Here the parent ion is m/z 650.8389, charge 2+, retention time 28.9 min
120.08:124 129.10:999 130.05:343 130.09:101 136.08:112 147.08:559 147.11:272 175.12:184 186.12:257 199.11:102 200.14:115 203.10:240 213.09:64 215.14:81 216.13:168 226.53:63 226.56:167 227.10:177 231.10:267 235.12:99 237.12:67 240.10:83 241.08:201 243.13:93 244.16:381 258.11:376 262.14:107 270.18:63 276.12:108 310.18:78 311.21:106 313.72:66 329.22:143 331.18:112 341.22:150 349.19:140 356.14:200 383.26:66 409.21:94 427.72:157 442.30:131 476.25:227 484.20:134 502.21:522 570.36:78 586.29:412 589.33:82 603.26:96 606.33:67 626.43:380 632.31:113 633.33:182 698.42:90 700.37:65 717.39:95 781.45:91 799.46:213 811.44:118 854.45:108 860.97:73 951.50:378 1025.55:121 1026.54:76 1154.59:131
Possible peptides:
1. SKLIGAQTPEEQ 99%
Modifications: none
Elemental formula: C55H93N15O21
Cleavages seen: 8 of 11
Measured neutral mass: 1299.663 Da
Specificity: one end was not made by the enzyme
Annotated peaks: 147.08 (y1) | 276.12 (y2) | 502.21 (y4) | 603.26 (y5) | 216.13 (b2) | 329.22 (b3) | 442.30 (b4) | 570.36 (b6) | 698.42 (b7) | 799.46 (b8) | 1025.55 (b10) | 1154.59 (b11) | 130.05 (y1-NH3) | 258.11 (y2-H2O) | 484.20 (y4-H2O) | 199.11 (b2-NH3) | 311.21 (b3-H2O) | 781.45 (b8-H2O) | 356.14 (PEE internal)

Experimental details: Species sampled: Fervidobacterium pennivorans DSM 9078. Experimental condition: strain: DSM 9078; genome: CP003260. The proteins were cleaved with trypsin. Tandem mass spectra were obtained on Orbitrap Exploris 480.